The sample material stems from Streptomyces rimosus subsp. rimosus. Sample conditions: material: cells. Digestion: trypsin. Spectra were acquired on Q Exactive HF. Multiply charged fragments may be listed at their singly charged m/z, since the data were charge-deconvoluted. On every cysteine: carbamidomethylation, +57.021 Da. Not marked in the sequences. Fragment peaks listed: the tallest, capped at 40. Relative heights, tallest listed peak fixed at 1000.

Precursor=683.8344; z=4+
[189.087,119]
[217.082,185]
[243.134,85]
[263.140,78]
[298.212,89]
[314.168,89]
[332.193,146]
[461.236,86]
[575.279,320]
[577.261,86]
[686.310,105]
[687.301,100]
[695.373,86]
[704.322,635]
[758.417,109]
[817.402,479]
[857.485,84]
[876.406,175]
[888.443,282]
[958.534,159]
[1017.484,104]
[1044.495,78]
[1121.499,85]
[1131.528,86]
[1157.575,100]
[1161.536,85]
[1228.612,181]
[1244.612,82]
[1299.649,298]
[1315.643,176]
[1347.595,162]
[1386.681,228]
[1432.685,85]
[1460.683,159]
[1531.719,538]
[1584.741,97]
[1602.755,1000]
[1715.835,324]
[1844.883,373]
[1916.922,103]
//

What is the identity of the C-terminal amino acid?
Residue: lysine (K).

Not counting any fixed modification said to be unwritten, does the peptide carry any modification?
None to report.

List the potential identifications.
SESPAFDLHHPEIAALEALENEGQK
Certainty: very high
Other candidates: none

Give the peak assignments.
189.087 → a2
217.082 → b2
243.134 → internal-EI
332.193 → y3
461.236 → y4
575.279 → y5
686.310 → y6-18
687.301 → y6-17
704.322 → y6
817.402 → y7
888.443 → y8
1017.484 → y9
1121.499 → b10
1157.575 → y21-18(2+)
1347.595 → b12
1432.685 → a13
1460.683 → b13
1531.719 → b14
1584.741 → b15-18
1602.755 → b15
1715.835 → b16
1844.883 → b17

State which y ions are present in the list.
y3, y4, y5, y6, y7, y8 and y9.